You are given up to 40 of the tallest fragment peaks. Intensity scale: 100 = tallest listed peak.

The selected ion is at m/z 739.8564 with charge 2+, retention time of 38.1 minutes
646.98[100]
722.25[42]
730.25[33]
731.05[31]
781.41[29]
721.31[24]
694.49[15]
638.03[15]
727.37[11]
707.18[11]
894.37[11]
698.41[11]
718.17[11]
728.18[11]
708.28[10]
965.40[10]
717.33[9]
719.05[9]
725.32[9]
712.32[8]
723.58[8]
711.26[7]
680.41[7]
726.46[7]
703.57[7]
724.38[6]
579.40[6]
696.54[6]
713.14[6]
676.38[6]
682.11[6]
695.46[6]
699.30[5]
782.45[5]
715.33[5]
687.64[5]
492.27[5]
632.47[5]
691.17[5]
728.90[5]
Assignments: 492.27 y4; 579.40 y5; 694.49 y6; 781.41 y7; 894.37 y8; 965.40 y9; 646.98 y12(2+); 698.41 b7; 676.38 y6-H2O; 638.03 y12-H2O(2+); 680.41 b7-H2O; 695.46 y6+i; 699.30 b7+i; 782.45 y7+i
Sequence: VSPTEALSDSESTR (prob. 0.99)
Mods: none; Theoretical neutral mass: 1477.6896 Da; Precursor mass error: +5.8 ppm; Explained intensity: 44%; Backbone bonds with an ion: 7 of 13; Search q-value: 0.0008; Order not fixed by the main ion series: V1-S2, P3-E5, E11-R14

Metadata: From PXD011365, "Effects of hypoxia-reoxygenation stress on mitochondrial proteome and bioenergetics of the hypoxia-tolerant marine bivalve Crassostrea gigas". Taxon: Magallana gigas. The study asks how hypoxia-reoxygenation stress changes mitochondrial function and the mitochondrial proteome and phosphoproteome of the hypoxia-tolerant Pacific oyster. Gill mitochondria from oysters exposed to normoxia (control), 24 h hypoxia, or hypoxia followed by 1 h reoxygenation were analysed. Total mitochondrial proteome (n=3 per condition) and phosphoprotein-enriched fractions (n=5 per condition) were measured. Sample details: material: gill mitochondria. The protease used was trypsin. MS/MS fragmentation: CID. Fragment tolerance: 0.5 m/z.